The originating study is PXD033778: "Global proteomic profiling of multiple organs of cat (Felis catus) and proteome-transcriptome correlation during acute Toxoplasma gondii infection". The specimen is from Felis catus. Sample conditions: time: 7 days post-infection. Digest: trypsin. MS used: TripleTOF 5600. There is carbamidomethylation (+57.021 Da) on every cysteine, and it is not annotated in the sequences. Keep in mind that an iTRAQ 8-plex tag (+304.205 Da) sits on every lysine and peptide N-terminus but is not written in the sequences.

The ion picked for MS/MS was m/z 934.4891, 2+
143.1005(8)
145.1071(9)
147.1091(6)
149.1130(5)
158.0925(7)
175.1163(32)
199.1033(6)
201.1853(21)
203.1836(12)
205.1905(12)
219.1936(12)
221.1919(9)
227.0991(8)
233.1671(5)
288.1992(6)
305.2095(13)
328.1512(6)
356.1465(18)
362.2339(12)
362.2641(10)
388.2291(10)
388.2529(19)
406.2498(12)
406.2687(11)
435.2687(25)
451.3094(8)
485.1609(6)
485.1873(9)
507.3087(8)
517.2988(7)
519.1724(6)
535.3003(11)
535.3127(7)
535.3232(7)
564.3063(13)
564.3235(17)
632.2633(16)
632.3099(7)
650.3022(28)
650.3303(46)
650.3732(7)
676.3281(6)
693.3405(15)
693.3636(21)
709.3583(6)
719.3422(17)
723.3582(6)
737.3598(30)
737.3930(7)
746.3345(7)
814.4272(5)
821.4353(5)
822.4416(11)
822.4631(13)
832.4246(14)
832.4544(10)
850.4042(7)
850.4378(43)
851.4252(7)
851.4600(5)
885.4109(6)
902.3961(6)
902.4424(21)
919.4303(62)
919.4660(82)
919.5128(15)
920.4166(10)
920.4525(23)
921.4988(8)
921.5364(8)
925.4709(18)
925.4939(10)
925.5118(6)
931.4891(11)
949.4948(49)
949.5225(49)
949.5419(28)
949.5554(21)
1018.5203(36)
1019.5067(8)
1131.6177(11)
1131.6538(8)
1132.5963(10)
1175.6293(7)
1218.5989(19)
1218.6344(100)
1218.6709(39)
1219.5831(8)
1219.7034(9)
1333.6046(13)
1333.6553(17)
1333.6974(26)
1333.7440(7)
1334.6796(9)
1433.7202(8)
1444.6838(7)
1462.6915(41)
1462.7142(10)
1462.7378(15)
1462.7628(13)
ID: TEDSLVPEEEFLR (confidence 99%)
Chemical formula: C75[13C]7H130N19[15N]O29; Calculated monoisotopic mass: 1866.9518 Da; Mass error: +6.4 ppm; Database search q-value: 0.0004; Species: Felis catus; Measured neutral mass: 1866.964 Da
Fragment assignments:
158.09  y1-NH3
175.12  y1
288.20  y2
356.15  int. PEE
435.27  y3
485.19  int. PEEE
507.31  a2
517.30  b2-H2O
535.30  b2
564.31  y4
632.31  b3-H2O
650.33  b3
676.33  y5-NH3
693.36  y5
719.34  b4-H2O
737.36  b4
832.42  b5-H2O
850.44  b5
902.44  y7-NH3
919.47  y7
925.47  parent-H2O++
931.49  b6-H2O
949.52  b6
1018.52  y8
1131.62  y9
1175.63  b8
1218.63  y10
1333.66  y11
1433.72  b10
1444.68  y12-H2O
1462.71  y12